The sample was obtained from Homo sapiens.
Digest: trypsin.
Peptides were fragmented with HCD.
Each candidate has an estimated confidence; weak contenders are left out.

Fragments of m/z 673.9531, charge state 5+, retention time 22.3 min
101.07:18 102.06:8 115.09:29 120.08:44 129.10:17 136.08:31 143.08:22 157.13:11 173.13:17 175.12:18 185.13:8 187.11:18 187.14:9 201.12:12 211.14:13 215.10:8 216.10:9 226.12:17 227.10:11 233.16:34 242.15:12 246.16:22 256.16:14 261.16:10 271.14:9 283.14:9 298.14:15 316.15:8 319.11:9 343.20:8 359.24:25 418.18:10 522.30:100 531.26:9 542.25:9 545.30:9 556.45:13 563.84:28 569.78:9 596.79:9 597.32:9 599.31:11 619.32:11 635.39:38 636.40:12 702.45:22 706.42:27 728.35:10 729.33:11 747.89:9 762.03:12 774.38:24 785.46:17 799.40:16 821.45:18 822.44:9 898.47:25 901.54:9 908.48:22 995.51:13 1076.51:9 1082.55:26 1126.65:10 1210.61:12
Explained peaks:
175.12 → y1
246.16 → y2
359.24 → y3
522.30 → y4
635.39 → y5
706.42 → y6
821.45 → y7
908.48 → y8
995.51 → y9
1082.55 → y10
1210.61 → y11
143.08 → b2
256.16 → b3
343.20 → b4
785.46 → b9
596.79 → y11-H2O^2+
747.89 → b16-H2O^2+
115.09 → a2
157.13 → internal-AL-CO
173.13 → internal-LS-CO
185.13 → internal-AL
187.11 → internal-VS
201.12 → internal-LS
215.10 → internal-VD
216.10 → internal-QS
227.10 → internal-PE
242.15 → internal-LQ
271.14 → internal-GNV
298.14 → internal-TVD-H2O
316.15 → internal-TVD
319.11 → internal-M(ox)GN
418.18 → internal-M(ox)GNV
542.25 → internal-PETVD
101.07 → immonium Q
102.06 → immonium E
136.08 → immonium Y
Call: AALSAGKVSPETVDSVIM(ox)GNVLQSSSDAIYLAR
Confidence: high
Close rivals: -
Formula: C144H241N39O51S
Precursor error: +3.2 ppm
Cleavages seen: 15 of 32
Protein match: 3-ketoacyl-CoA thiolase, mitochondrial (ACAA2, P42765)
Position in protein: 39-71
Organism: Homo sapiens
Observed mass: 3364.729 Da
Order taken from the database: A5-S9, P10-L22